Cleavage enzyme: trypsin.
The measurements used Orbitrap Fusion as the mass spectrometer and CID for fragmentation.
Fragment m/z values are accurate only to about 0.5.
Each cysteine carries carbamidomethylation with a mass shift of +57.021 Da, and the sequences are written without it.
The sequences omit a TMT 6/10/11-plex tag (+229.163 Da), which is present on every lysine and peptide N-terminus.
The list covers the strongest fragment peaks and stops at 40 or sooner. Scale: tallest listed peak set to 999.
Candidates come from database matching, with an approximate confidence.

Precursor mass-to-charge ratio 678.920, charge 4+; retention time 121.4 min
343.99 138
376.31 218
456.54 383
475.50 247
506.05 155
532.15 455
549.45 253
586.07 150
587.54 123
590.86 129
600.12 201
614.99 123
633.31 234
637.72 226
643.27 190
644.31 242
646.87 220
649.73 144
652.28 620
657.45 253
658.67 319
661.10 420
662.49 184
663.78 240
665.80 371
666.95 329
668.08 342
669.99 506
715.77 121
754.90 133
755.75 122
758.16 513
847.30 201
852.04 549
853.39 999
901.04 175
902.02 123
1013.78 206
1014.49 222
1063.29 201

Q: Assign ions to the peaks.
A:
- y14++, 852.04
- y12++, 758.16
- b4++, 456.54
- a2+ or y10++, 658.67
- b6++, 549.45
- y16+++, 644.31
- y4+, 633.31
- y17++, 1014.49
- y1+, 376.31
- b7++, 600.12
- b5++ or y12+++, 506.05
- b2++, 343.99
- b1+, 587.54

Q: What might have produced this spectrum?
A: KVPQVSTPTLVEVSRSLGK
Certainty: confident, 99%

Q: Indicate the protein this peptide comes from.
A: Albumin (ALB, P02769, Bos taurus), residues 437 to 455.

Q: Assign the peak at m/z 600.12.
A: Assignment for m/z 600.12: b7++, i.e. the first 7 residues (KVPQVST), charge 2+.

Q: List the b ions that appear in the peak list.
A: b1, b2, b4, b6 and b7.

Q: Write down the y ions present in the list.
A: y1, y4, y12, y14, y16 and y17.